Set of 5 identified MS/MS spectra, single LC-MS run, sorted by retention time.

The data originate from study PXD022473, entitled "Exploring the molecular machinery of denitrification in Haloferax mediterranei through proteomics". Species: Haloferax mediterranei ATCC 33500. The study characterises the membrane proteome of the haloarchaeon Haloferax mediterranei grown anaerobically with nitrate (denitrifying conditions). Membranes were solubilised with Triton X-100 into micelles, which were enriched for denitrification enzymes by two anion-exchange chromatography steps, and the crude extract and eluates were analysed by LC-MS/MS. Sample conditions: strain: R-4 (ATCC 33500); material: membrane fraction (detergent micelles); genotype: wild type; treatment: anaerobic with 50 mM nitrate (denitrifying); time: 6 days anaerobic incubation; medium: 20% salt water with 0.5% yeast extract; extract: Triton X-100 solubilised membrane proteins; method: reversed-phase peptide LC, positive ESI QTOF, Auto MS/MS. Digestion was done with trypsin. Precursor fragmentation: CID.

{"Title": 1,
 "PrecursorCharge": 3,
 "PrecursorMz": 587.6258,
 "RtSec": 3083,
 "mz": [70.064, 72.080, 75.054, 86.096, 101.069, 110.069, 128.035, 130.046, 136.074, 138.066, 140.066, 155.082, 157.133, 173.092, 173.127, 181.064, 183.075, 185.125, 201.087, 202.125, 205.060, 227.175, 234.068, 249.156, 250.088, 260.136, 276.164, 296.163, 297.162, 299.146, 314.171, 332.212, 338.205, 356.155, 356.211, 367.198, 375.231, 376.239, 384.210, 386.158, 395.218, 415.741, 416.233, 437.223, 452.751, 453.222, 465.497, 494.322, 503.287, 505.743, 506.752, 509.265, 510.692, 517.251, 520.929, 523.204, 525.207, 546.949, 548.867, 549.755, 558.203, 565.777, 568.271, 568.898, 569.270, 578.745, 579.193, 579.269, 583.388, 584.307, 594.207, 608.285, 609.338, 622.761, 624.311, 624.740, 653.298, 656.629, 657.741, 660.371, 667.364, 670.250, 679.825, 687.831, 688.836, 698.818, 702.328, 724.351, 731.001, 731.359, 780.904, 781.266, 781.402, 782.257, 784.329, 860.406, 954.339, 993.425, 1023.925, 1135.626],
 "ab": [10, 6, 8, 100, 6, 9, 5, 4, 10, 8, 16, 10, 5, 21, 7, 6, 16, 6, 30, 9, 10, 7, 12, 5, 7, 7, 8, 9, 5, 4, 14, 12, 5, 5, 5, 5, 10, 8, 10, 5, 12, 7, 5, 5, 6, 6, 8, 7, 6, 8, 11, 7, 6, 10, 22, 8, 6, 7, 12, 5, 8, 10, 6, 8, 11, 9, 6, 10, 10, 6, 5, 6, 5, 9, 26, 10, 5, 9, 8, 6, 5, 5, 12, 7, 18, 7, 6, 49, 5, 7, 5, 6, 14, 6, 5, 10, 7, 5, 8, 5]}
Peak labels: 660.371 [y5]; 395.218 [y6^2+ +E]; 517.251 [y8^2+ +ED]; 624.311 [y10^2+ +LT]; 688.836 [y11^2+ +E]; 724.351 [y12^2+ +A]; 780.904 [y13^2+ +L]; 520.929 [y13^3+]; 201.087 [b2 +EA]; 314.171 [b3 +L]; 679.825 [y11-H2O^2+]; 183.075 [b2-H2O]; 296.163 [b3-H2O]; 367.198 [b4-H2O]; 173.092 [a2]; 72.080 [immonium V]; 86.096 [immonium L/I]
Peptide: EALAELTEDETVERR
Conf.: near certain, 99%

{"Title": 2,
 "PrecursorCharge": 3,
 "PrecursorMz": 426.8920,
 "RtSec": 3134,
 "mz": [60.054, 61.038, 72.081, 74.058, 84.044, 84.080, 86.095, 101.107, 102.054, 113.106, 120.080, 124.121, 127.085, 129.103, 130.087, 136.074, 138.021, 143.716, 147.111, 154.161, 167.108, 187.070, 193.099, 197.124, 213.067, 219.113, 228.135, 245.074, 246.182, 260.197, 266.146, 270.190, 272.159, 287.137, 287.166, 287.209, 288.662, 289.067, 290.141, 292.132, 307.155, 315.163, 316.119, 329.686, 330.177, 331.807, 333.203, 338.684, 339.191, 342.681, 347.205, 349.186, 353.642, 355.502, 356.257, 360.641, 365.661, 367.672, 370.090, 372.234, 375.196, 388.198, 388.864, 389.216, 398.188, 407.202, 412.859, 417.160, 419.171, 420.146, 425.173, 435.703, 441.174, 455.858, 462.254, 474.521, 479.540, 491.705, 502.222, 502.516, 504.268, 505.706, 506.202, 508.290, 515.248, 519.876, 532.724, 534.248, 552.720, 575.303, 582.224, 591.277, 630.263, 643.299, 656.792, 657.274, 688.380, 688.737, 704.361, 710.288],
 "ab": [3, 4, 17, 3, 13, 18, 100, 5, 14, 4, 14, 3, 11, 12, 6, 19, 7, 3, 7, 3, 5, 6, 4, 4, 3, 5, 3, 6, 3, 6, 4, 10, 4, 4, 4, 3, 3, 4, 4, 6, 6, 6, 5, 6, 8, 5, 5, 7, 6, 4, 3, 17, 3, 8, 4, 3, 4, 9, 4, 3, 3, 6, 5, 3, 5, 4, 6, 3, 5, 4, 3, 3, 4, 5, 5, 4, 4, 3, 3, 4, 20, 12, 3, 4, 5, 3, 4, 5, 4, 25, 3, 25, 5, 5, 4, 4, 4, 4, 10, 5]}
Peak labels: 147.111 [y1 +K]; 260.197 [y2 +I]; 504.268 [y4 +DE]; 575.303 [y5 +A]; 688.380 [y6 +L]; 347.205 [b3 +FKA]; 591.277 [b5 +DE]; 704.361 [b6 +L]; 388.198 [b7^2+ +A]; 129.103 [y1-H2O]; 130.087 [y1-NH3]; 330.177 [b3-NH3]; 287.137 [b5-H2O^2+]; 315.163 [internal KAD]; 84.044 [immonium E-H2O]; 84.080 [immonium K-NH3]; 86.095 [immonium L/I]; 101.107 [immonium K]; 102.054 [immonium E]; 120.080 [immonium F]
Peptide: FKADELADEIK
Conf.: near certain, 99%

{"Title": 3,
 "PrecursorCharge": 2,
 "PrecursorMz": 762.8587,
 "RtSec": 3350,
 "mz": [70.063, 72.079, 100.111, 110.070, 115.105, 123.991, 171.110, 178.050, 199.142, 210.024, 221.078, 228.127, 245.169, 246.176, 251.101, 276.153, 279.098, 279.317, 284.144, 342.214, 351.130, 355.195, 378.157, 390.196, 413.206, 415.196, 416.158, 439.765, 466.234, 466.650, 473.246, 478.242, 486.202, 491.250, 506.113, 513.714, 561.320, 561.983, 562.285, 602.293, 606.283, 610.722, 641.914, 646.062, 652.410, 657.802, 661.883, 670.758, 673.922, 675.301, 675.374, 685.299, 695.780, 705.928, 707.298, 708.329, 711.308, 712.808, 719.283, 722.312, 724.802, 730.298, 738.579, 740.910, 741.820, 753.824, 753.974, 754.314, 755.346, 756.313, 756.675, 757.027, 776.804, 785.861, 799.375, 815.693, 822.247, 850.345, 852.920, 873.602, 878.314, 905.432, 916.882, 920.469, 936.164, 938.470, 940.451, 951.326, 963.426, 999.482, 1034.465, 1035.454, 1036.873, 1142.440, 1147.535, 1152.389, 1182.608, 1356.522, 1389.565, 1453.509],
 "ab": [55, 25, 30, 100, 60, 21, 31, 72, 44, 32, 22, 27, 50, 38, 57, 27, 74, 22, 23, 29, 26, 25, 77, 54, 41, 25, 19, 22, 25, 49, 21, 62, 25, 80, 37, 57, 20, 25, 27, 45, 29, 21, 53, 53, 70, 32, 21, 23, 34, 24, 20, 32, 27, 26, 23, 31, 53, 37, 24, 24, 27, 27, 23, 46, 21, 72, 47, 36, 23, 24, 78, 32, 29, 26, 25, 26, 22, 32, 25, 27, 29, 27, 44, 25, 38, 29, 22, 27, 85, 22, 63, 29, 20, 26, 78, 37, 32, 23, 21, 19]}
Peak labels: 276.153 [y2 +EK]; 390.196 [y3 +N]; 606.283 [y5 +ES]; 850.345 [y7 +DE]; 963.426 [y8 +L]; 1034.465 [y9 +A]; 1147.535 [y10 +I]; 279.098 [b2 +DY]; 491.250 [b4 +VI]; 562.285 [b5 +A]; 675.374 [b6 +L]; 473.246 [b4-H2O]; 251.101 [a2]; 72.079 [immonium V]
Peptide: DYVIALDEESNEK
Conf.: near certain, 99%

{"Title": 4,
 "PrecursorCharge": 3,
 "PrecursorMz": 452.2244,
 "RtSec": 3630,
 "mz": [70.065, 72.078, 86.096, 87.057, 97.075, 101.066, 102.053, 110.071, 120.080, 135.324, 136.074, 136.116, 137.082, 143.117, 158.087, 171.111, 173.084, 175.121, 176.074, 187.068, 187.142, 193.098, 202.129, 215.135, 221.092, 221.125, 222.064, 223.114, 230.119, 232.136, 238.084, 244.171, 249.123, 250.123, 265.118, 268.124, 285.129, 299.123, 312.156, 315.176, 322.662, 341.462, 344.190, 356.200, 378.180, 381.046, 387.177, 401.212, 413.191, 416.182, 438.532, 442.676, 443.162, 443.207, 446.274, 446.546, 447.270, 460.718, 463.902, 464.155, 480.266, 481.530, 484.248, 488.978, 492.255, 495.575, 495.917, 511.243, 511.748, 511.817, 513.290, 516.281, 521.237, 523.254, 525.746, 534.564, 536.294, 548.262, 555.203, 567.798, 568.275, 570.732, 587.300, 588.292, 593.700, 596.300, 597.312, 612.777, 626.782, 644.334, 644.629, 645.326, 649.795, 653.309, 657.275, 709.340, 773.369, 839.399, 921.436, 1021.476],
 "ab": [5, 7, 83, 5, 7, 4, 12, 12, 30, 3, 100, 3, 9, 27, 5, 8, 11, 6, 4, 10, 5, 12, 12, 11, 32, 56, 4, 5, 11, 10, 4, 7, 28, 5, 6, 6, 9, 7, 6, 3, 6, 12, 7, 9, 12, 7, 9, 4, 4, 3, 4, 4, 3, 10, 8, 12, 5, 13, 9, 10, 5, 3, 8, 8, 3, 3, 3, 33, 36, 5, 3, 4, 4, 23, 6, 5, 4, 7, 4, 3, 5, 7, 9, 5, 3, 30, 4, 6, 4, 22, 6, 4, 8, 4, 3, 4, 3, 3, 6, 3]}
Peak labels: 175.121 [y1 +R]; 232.136 [y2 +G]; 587.300 [y5 +AFH]; 644.334 [y6 +G]; 322.662 [y6^2+]; 773.369 [y7 +E]; 460.718 [y8^2+ +F]; 1021.476 [y9 +T]; 511.243 [y9^2+]; 567.798 [y10^2+ +I]; 596.300 [y11^2+ +G]; 221.092 [b2 +YG]; 839.399 [b8]; 250.123 [y4-NH3^2+]; 378.180 [y7-H2O^2+]; 193.098 [a2]; 446.546 [prec-NH3^3+]; 143.117 [internal GI-CO]; 171.111 [internal GI]; 249.123 [internal TF]; 413.191 [internal GAFH]; 86.096 [immonium L/I]; 110.071 [immonium H]; 120.080 [immonium F]; 136.074 [immonium Y]; 511.748 [y9^2+ M+1]
Peptide: YGITFEGAFHGR
Conf.: near certain, 99%

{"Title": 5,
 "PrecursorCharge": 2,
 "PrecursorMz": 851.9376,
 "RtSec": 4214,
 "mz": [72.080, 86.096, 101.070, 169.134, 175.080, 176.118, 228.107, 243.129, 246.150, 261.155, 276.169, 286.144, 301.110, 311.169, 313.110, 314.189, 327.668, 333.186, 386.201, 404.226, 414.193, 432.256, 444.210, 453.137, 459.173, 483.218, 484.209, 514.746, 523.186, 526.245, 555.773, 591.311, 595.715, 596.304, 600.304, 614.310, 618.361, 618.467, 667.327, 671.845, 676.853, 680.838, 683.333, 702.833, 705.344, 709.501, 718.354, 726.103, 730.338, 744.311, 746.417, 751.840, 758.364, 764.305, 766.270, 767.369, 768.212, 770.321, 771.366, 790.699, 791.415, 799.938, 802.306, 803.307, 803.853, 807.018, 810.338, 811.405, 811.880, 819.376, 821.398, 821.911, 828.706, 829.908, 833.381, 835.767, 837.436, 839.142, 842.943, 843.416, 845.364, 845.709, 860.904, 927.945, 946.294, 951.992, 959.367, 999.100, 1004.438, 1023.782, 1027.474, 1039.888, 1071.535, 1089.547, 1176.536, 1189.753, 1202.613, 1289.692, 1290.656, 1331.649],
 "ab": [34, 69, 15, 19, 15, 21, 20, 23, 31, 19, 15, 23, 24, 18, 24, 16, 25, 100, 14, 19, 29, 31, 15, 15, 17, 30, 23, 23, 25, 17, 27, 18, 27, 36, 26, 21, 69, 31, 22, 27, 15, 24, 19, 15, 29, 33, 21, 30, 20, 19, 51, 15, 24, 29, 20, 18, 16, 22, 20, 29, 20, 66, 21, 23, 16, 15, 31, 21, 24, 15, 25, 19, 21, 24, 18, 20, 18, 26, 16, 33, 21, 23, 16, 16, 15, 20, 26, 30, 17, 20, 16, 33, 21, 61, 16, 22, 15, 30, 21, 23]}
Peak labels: 333.186 [y3 +SAR]; 432.256 [y4 +V]; 618.361 [y6 +SV]; 746.417 [y7 +Q]; 1089.547 [y10 +DDI]; 1289.692 [y12 +SI]; 286.144 [b3 +LGD]; 414.193 [b5 +GA]; 614.310 [b7 +SI]; 1071.535 [y10-H2O]; 671.845 [y13-H2O^2+]; 758.364 [y15-NH3^2+]; 483.218 [b6-H2O]; 596.304 [b7-H2O]; 386.201 [a5]; 842.943 [prec-H2O^2+]; 843.416 [prec-NH3^2+]; 444.210 [internal DIQS]; 72.080 [immonium V]; 86.096 [immonium L/I]; 101.070 [immonium Q]
Peptide: LGDGASIDDIQSVVSAR
Conf.: very likely, 90%